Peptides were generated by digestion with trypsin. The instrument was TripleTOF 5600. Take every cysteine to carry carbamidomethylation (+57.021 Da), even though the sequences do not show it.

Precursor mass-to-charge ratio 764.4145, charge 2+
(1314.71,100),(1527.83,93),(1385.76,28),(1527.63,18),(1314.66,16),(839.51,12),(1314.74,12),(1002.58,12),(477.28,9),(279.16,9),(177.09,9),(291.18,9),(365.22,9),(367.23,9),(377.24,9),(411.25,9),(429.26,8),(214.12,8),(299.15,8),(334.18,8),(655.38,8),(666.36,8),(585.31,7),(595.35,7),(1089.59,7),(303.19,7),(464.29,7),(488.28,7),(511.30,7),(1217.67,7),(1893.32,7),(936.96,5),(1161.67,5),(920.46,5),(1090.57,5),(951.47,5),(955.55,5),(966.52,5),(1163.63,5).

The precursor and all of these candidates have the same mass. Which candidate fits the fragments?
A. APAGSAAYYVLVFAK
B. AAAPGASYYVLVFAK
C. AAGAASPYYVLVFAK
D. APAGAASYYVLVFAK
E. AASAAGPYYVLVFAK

Answer: B
b and y ions with a match: 6 for A, 11 for B, 7 for C, 7 for D and 7 for E.

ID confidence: confident
Fragment matches: 1314.71 [y12]; 1527.83 [parent]; 1385.76 [y13]; 839.51 [y7]; 1002.58 [y8]; 365.22 [y3]; 214.12 [b3]; 1089.59 [y9]; 464.29 [y4]; 1217.67 [y11]; 951.47 [b10]; 1163.63 [b12]